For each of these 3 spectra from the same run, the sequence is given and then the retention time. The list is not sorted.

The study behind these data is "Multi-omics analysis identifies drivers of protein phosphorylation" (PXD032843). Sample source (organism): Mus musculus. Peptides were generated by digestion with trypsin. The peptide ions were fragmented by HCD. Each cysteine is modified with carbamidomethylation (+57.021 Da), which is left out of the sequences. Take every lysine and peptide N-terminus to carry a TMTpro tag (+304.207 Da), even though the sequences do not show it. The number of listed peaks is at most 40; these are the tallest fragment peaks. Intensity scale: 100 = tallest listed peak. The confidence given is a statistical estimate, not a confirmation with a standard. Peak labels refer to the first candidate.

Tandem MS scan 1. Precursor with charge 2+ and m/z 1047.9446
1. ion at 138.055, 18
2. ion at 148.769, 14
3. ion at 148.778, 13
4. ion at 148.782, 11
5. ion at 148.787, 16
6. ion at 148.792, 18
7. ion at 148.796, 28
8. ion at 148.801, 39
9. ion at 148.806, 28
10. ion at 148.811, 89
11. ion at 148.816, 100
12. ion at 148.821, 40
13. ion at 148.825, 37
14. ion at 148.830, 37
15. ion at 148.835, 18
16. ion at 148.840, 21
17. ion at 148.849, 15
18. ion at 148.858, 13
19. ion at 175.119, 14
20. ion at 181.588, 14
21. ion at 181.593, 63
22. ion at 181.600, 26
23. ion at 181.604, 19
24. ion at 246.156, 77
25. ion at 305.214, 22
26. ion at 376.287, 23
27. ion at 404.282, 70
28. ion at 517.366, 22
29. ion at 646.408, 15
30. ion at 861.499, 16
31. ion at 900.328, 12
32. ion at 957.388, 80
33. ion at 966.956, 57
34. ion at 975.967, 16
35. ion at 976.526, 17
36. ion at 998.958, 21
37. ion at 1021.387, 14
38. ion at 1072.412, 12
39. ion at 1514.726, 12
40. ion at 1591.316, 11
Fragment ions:
175.12	y1 +R
246.16	y2 +A
404.28	b1 +V
517.37	b2 +I
646.41	b3 +E
861.50	b5 +NT
976.53	b6 +D
1021.39	y9-H3PO4
376.29	a1
998.96	precursor-H3PO4^2
305.21	whole tag
Best hit: VIENTDGS(+79.97)EEEM(+15.99)DAR (high, 99%)
RT: 26.5 min

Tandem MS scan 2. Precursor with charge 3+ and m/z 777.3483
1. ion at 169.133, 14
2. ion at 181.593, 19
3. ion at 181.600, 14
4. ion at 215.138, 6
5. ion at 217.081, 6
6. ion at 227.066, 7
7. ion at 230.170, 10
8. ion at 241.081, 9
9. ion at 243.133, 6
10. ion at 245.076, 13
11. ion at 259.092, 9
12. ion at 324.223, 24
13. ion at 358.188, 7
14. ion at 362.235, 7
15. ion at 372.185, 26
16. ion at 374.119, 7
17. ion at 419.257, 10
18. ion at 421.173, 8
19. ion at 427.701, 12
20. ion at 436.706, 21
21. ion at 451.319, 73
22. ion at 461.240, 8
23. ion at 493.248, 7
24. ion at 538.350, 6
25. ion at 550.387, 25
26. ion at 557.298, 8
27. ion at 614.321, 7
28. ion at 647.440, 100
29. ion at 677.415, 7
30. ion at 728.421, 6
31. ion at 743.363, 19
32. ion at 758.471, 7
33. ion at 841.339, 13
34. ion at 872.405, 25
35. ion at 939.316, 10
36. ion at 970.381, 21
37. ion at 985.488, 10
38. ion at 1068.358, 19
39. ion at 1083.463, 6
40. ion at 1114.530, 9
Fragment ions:
451.32	y1 +K
550.39	y2 +V
647.44	y3 +P
324.22	y3^2
362.24	b1 +G
419.26	b2 +G
939.32	b6
1068.36	b7 +E
758.47	y4-H2O
841.34	b6-H3PO4
970.38	b7-H3PO4
1083.46	b8-H3PO4
215.14	EL-CO internal
217.08	ED-CO internal
227.07	ED-H2O internal
241.08	EE-H2O internal
243.13	EL internal
245.08	ED internal
259.09	EE internal
374.12	EDE internal
Best hit: GGS(+79.97)S(+79.97)GEELEDEEPVK (high, 99%)
RT: 55.1 min

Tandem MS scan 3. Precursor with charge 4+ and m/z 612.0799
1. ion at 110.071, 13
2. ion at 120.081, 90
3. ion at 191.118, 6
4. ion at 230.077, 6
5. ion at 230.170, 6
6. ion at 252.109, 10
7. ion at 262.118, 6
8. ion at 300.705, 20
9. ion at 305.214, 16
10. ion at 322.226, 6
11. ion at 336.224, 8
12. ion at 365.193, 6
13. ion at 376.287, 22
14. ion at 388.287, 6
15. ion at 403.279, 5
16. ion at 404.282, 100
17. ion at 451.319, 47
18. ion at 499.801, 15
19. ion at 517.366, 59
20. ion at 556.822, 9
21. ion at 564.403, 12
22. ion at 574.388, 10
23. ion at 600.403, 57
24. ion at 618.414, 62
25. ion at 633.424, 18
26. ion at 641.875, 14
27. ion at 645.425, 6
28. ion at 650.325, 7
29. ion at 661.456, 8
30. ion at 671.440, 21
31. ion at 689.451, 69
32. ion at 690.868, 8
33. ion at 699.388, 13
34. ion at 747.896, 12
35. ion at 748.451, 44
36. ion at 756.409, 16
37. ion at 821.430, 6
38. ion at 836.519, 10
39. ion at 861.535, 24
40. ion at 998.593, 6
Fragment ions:
451.32	y1 +K
564.40	y2 +L
690.87	y9^2
404.28	b1 +V
517.37	b2 +I
618.41	b3 +T
689.45	b4 +A
836.52	b5 +F
633.42	y3-H3PO4
748.45	y4-H3PO4
861.54	y5-H3PO4
998.59	y6-H3PO4
499.80	y6-H3PO4^2
556.82	y7-H3PO4^2
641.88	y9-H3PO4^2
699.39	y10-H3PO4^2
756.41	y11-H3PO4^2
600.40	b3-H2O
671.44	b4-H2O
376.29	a1
661.46	a4
230.08	ND internal
252.11	NH internal
262.12	FN internal
365.19	LNH internal
110.07	imm H
120.08	imm F
305.21	whole tag
Best hit: VITAFNDGLNHLDS(+79.97)LK (high, 99%)
RT: 106.5 min